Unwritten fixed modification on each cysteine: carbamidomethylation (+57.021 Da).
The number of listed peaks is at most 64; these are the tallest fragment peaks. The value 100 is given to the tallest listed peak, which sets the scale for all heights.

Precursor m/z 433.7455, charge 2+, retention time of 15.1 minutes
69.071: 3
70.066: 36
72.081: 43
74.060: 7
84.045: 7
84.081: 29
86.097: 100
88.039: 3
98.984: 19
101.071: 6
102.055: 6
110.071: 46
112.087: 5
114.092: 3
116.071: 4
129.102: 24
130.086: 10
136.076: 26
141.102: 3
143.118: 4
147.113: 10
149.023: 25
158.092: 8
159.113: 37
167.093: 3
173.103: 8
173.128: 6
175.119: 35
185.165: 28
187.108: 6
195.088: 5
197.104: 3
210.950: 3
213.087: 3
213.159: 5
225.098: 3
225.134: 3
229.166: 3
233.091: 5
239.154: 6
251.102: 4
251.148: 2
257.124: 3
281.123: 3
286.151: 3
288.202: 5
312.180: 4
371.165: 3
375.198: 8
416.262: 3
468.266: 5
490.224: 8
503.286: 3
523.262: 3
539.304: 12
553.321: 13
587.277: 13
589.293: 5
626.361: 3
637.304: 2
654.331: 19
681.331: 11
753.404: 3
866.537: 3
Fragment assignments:
mz,ion
175.119,y1
312.180,y2
468.266,y4
539.304,y5
654.331,y6
753.404,y7
213.159,b2
158.092,y1-NH3
637.304,y6-NH3
185.165,a2
72.081,imm V
86.097,imm L/I
88.039,imm D
110.071,imm H
112.087,imm R-NH3
Shortlist:
  IVDAGVHR (99%)
PTMs: none; Precursor error: -0.6 ppm; Protein: 5'-amp-activated protein kinase gamma-2 non-catalytic subunit transcript variant 2 (A0A3Q0KBF7); Organism: Schistosoma mansoni; Observed mass: 865.476 Da

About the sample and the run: The sample under study is from Schistosoma mansoni. Experimental condition: material: male head; time: adult, 45 days after mouse infection; sex: male. The protease here was trypsin.